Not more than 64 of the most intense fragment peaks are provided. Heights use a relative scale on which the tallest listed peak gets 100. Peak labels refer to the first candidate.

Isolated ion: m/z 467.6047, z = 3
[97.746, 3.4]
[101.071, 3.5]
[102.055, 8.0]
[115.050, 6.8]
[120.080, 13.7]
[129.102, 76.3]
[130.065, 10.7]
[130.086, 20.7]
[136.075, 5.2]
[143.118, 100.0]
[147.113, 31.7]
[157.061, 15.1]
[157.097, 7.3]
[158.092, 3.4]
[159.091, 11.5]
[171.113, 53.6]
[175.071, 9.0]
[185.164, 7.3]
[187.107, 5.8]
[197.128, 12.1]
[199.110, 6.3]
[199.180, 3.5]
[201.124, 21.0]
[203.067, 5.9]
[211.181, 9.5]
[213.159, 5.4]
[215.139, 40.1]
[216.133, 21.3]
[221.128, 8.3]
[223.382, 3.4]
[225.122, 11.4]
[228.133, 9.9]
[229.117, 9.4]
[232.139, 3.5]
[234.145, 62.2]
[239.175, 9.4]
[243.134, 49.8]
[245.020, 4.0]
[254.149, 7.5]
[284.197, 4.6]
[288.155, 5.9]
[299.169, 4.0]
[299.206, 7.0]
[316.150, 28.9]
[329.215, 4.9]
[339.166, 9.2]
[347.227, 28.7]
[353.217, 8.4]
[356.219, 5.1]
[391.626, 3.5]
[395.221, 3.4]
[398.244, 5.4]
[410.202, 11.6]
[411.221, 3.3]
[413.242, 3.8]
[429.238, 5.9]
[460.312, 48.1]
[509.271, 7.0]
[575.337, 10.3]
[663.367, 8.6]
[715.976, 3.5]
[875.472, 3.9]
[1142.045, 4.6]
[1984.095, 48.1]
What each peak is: 147.113 is y1 +K, 234.145 is y2 +S, 347.227 is y3 +L, 460.312 is y4 +I, 575.337 is y5 +D, 875.472 is y9, 171.113 is b2 +AV, 284.197 is b3 +L, 413.242 is b4 +E, 129.102 is y1-H2O, 130.086 is y1-NH3, 216.133 is y2-H2O, 329.215 is y3-H2O, 429.238 is y9-H2O++, 143.118 is a2, 115.050 is int(GG), 157.097 is int(GV), 175.071 is int(SD-CO), 185.164 is int(VL-CO), 187.107 is int(VS), 201.124 is int(LS), 203.067 is int(SD), 213.159 is int(VL), 215.139 is int(LE-CO), 225.122 is int(LE-H2O), 228.133 is int(LGG), 229.117 is int(DI), 243.134 is int(LE), 316.150 is int(SDI), 356.219 is int(LEL), 102.055 is Imm-E
Best candidate: AVLELGGVSDILSK
Conf.: confident, 99%
Also possible: none close
Mods: none; Chemical formula: C62H109N15O21; Error: +0.0 ppm; Share of listed intensity explained: 73%; Cleavages seen: 9 of 13; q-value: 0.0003; Taxon: Priestia megaterium; Precursor neutral mass: 1399.792 Da

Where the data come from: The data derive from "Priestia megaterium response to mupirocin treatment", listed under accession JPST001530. The sample originates from Priestia megaterium NBRC 15308 = ATCC 14581. Recorded for this sample: strain: NBRC 15308 (ATCC 14581). The peptides result from digestion with trypsin. Data were collected on Q Exactive.